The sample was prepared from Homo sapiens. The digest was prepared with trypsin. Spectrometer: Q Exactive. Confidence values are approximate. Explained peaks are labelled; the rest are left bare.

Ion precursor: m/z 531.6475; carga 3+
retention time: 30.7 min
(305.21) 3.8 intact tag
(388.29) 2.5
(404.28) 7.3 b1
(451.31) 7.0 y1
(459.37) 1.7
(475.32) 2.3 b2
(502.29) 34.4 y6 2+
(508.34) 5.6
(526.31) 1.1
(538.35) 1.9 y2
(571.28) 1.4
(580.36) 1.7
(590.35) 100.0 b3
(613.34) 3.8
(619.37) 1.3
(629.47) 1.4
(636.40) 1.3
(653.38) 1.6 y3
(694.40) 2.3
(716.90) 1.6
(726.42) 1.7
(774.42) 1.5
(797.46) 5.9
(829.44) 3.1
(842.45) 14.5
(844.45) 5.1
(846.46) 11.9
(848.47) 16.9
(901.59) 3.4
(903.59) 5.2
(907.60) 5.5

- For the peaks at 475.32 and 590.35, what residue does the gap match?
  The step is 115.03; aspartate (D) has residue mass 115.03 and matches it.

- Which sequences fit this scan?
  #1 (tmtpro)-VADPPRDSK(tmtpro) (confidence 99%)

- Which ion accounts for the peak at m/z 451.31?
  m/z 451.31 = y1; the last residue (K), charge 1+.

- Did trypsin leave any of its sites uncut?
  The number of missed sites is 1: after R6.